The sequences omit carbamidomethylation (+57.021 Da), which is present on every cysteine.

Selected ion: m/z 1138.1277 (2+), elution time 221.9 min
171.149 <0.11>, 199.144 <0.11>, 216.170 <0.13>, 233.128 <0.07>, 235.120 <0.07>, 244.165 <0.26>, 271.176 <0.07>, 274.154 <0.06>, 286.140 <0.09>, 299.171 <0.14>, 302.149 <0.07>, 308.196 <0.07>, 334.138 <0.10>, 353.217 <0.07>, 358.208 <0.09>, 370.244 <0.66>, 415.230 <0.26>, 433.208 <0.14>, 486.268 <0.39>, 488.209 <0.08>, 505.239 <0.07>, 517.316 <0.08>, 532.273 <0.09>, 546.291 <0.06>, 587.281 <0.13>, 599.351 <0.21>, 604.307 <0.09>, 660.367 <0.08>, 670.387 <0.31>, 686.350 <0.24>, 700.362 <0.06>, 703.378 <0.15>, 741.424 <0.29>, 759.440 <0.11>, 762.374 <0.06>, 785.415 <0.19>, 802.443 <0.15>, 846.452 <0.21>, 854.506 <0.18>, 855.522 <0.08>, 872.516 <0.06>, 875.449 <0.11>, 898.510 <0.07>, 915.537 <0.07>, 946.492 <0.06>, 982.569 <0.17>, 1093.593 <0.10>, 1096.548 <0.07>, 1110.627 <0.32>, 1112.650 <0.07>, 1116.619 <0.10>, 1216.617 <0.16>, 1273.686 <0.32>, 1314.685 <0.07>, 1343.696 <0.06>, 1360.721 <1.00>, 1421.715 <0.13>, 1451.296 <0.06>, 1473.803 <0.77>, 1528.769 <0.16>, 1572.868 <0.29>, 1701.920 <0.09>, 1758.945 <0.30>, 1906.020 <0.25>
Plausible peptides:
1. [Carbamyl]-VVKFGEVISYQQLAALAGNPK (prob. 70%)
2. VVK[Carbamyl]FGEVISYQQLAALAGNPK (prob. 25%)
Organism: Homo sapiens; Observed mass: 2274.241 Da
Annotation, taking the likeliest candidate: 244.165 -> y2; 286.140 -> GEV internal; 334.138 -> FGE internal; 353.217 -> b3-NH3; 358.208 -> y3; 370.244 -> b3; 415.230 -> y4; 433.208 -> FGEV internal; 486.268 -> y5; 517.316 -> b4; 599.351 -> y6; 670.387 -> y7; 686.350 -> b6-NH3; 703.378 -> b6; 741.424 -> y8; 785.415 -> b7-NH3; 802.443 -> b7; 854.506 -> y9; 898.510 -> b8-NH3; 915.537 -> b8; 982.569 -> y10; 1093.593 -> y11-NH3; 1110.627 -> y11; 1273.686 -> y12; 1343.696 -> y13-NH3; 1360.721 -> y13; 1473.803 -> y14; 1572.868 -> y15; 1701.920 -> y16; 1758.945 -> y17; 1906.020 -> y18

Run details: Taxon: Homo sapiens. Recorded for this sample: strain: LoVo. Digest: trypsin. Fragmentation method: HCD.